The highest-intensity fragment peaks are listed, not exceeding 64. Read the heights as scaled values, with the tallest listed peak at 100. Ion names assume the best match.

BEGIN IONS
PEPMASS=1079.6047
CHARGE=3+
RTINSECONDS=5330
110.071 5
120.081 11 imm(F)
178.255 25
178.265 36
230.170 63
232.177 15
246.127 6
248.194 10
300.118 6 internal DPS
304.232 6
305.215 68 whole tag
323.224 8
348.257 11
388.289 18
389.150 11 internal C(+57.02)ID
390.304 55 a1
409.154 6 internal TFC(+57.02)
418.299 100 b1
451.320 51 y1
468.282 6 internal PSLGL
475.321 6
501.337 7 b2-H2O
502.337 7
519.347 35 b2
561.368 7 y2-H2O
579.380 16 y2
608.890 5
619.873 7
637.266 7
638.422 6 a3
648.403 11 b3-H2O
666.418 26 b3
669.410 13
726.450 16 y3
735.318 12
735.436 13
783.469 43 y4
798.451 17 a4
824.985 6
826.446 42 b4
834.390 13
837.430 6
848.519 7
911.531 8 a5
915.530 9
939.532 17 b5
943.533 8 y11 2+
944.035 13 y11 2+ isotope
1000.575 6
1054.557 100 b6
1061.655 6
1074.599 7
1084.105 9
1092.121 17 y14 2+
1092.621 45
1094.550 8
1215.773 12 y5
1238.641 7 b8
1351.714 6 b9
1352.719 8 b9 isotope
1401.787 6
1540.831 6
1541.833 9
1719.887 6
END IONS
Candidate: (+304.21)-ITFC(+57.02)IDPSLGLNEEQK(+304.21)GFQK(+304.21)
Match probability: 0.99
PTMs: a TMTpro tag on the N-terminus, carbamidomethylation on C4, a TMTpro tag on K16 and a TMTpro tag on K20; Chemical formula: C127[13C]21H237N29[15N]6O42S; Mass error: +5.9 ppm; Explained intensity: 64%; Cleavages seen: 13 of 19; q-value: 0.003; Protein match: Isobutyryl-CoA dehydrogenase, mitochondrial (Acad8, Q9D7B6); Organism: Mus musculus; Neutral mass: 3235.792 Da

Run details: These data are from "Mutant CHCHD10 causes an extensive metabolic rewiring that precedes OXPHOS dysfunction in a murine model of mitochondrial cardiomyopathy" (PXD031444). Organism(s): Mus musculus. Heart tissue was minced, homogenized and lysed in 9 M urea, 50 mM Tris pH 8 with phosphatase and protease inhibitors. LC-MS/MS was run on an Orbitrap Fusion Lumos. Sample conditions: material: heart. The proteins had been digested by trypsin. The instrument in this experiment was Orbitrap Fusion Lumos; ions were fragmented by HCD.